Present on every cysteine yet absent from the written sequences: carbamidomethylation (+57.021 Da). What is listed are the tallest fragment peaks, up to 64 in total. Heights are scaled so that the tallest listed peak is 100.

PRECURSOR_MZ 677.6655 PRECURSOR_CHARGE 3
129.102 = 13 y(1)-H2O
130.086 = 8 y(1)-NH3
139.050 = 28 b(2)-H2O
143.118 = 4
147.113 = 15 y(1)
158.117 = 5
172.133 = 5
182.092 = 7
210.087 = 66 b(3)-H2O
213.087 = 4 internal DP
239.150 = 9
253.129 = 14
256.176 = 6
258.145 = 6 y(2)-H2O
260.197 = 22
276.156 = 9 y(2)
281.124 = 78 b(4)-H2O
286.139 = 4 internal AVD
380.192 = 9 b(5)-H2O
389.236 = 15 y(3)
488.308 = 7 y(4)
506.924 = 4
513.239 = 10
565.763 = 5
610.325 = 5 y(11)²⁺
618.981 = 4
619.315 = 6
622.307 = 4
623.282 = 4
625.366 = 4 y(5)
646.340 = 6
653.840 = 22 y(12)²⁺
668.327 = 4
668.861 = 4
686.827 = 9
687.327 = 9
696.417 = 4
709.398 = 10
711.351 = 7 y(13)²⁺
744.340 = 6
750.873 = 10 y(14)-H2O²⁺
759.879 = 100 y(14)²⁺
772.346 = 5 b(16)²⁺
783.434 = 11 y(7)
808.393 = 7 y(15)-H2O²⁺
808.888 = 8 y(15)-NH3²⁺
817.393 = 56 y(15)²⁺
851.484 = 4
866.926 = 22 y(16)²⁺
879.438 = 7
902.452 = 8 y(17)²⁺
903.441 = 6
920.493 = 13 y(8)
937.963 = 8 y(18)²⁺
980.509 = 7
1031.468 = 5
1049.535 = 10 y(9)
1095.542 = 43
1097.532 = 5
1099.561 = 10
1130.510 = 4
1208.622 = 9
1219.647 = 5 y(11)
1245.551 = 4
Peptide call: (ac)-GGAAVDPDSGLEHSAHVLEK (prob. 99%)
Molecular formula: C86H135N25O32
Calculated monoisotopic mass: 2029.9705 Da
Mass error: +2.1 ppm
Bond coverage: 16 of 19
From protein: Poly [ADP-ribose] polymerase 1 (PARP1, P09874)
Protein positions: 529-548
Organism: Homo sapiens
Measured neutral mass: 2029.975 Da

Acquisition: Species of origin: Homo sapiens. Proteins were proteolysed with trypsin. MS2 fragmentation method: HCD.